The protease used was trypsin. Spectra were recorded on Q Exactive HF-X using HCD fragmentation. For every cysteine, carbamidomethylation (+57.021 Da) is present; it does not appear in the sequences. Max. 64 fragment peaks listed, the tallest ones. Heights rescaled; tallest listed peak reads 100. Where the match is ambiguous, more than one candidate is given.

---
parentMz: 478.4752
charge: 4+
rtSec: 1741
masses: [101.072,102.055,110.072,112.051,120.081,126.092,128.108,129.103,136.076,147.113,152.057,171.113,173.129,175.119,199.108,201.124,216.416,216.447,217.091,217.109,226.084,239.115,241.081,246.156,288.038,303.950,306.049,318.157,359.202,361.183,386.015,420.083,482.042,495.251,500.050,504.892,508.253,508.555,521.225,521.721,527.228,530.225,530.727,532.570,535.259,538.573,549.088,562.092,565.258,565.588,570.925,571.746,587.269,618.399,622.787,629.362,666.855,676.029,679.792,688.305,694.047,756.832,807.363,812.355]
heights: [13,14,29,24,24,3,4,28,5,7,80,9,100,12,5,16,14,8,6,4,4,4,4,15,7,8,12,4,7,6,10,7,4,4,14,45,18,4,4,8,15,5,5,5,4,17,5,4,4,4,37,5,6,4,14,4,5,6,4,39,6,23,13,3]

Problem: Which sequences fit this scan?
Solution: TVPTHMNDQNREEPSR
How sure: very high, 99%

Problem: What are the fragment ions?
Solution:
m/z 101.072: imm(Q)
m/z 102.055: imm(E)
m/z 110.072: imm(H)
m/z 171.113: int. PT-CO
m/z 173.129: a2
m/z 175.119: y1
m/z 199.108: int. PT
m/z 201.124: b2
m/z 239.115: int. TH
m/z 359.202: y3
m/z 504.892: y12³⁺
m/z 508.253: y8²⁺
m/z 538.573: y13³⁺
m/z 570.925: y14³⁺
m/z 622.787: y10²⁺
m/z 679.792: y11-NH3²⁺
m/z 688.305: y11²⁺
m/z 756.832: y12²⁺
m/z 807.363: y13²⁺

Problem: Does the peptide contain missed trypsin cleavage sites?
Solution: 1 missed, following R11.

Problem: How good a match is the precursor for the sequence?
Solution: Compared with the calculated m/z (478.4748), the error amounts to +0.8 ppm.

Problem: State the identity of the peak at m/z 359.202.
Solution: m/z 359.202: y3, the last 3 residues (PSR), charge 1+.